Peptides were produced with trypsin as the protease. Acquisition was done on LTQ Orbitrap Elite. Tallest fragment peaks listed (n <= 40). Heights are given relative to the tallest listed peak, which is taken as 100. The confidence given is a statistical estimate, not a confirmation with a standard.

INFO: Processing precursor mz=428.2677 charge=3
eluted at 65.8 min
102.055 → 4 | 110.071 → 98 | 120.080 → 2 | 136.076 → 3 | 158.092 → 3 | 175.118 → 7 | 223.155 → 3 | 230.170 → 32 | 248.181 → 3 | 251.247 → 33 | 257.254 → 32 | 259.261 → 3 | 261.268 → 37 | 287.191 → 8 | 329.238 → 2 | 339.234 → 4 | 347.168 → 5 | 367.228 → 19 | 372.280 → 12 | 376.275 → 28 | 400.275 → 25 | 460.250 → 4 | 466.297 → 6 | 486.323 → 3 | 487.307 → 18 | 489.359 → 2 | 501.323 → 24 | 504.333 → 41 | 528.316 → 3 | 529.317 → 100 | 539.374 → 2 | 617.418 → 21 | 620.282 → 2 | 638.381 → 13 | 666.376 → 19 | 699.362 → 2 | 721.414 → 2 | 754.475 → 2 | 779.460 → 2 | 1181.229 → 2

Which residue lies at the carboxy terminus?
Lysine (K)

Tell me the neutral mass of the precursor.
Applying (m/z − 1.00728) × 3 yields 1281.781 Da.

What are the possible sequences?
* [TMT6plex]-GLEHLQK[TMT6plex] (firm, 99%)

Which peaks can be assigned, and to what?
{"immonium E": 102.055, "immonium H": 110.071, "tag ion": 230.170, "b1": 287.191, "a2": 372.280, "y1": 376.275, "b2": 400.275, "y2-H2O": 486.323, "y2-NH3": 487.307, "a3": 501.323, "y2": 504.333, "b3": 529.317, "y3": 617.418, "a4": 638.381, "b4": 666.376, "y4": 754.475, "b5": 779.460}

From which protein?
VWFA domain-containing protein (MGAL_10B018349, A0A8B6BZC7), residues 721 to 727.

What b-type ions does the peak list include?
b1, b2, b3, b4 and b5.

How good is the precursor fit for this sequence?
Against the calculated m/z of 428.2676, the error is +0.2 ppm.

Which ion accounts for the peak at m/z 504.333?
That peak, m/z 504.333, is y2: the last 2 residues (QK), charge 1+.